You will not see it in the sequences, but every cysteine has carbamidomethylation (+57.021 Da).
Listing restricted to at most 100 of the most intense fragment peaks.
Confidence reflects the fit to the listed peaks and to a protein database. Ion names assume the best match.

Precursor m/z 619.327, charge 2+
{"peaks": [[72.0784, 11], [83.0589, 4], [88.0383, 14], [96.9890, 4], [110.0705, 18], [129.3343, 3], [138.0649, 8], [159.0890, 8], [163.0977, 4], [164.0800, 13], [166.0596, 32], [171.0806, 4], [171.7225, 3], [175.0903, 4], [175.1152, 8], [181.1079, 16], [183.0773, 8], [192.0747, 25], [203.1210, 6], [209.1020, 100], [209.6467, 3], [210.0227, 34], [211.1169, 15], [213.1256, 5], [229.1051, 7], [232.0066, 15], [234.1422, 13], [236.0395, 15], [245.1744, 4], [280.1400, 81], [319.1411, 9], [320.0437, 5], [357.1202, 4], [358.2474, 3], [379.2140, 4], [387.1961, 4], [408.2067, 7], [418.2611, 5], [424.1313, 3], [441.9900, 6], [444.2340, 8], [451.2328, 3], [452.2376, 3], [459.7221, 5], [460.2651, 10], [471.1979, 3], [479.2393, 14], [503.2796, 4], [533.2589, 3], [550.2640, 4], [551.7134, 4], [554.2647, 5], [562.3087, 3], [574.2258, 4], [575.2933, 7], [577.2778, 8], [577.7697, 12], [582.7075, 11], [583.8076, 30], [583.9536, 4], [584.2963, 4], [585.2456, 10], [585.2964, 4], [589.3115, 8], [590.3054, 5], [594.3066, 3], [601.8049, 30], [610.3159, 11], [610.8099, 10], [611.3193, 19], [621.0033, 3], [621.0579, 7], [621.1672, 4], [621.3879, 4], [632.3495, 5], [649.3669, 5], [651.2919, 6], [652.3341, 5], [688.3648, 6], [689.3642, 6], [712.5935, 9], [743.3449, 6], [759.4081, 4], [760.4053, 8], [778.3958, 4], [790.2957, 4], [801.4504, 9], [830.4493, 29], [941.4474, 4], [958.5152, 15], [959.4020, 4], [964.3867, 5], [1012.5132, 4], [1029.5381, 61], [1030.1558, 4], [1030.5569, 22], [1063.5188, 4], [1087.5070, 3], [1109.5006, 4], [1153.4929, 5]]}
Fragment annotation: 72.0784: V immonium, 110.0705: H immonium, 159.0890: W immonium, 181.1079: a2, 209.1020: b2, 280.1400: b3, 408.2067: b4, 460.2651: y3, 479.2393: b5, 550.2640: b6, 575.2933: y10-NH3 2+, 583.8076: y10 2+, 589.3115: y4, 610.3159: precursor-H2O 2+, 610.8099: precursor-NH3 2+, 688.3648: y5, 759.4081: y6, 778.3958: b8, 830.4493: y7, 958.5152: y8, 1012.5132: y9-NH3, 1029.5381: y9, 1063.5188: b10
Peptide candidates:
* AHAQAAVEWVR 99%
Elemental formula: C55H84N18O15
Backbone bonds with an ion: 9 of 10
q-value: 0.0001
Organism: Haloferax mediterranei
Measured neutral mass: 1236.639 Da

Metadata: Organism: Haloferax mediterranei ATCC 33500. Proteins were subjected to digestion with trypsin. The spectra were recorded with CID fragmentation.